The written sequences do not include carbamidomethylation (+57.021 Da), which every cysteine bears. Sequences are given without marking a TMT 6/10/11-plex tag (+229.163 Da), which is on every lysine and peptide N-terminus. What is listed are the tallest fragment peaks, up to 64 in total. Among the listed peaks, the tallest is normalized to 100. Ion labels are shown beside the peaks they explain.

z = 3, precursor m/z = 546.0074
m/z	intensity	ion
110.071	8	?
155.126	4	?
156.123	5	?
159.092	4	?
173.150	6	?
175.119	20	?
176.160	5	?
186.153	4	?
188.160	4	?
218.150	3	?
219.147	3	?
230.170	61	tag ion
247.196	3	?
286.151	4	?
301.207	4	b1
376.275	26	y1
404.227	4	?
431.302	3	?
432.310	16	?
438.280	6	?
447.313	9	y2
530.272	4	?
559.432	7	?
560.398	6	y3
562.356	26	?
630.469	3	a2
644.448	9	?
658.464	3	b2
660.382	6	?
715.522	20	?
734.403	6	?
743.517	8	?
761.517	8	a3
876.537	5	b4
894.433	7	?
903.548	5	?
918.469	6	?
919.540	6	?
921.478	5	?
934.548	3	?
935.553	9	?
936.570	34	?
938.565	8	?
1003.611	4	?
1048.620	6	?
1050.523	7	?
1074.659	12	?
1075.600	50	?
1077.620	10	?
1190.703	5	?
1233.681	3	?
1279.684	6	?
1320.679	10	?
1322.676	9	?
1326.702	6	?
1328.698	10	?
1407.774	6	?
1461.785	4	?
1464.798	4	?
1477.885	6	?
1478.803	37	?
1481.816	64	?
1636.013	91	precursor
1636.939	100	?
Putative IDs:
  AKMSAELAK	good
Molecular formula: C64[13C]12H133N14[15N]3O19S; Share of listed intensity explained: 26%; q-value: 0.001; Protein's organism: Homo sapiens; Measured neutral mass: 1635.000 Da

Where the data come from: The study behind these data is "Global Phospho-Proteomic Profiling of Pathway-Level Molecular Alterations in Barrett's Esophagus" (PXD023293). Sample: Homo sapiens. Experimental condition: material: esophageal biopsy; multiplexed: Barrett's esophagus, paired adjacent normal and non-Barrett's control biopsies. Enzyme: trypsin. Instrument used: Q Exactive HF-X. Charge deconvolution was applied to those fragments whose charge was readable.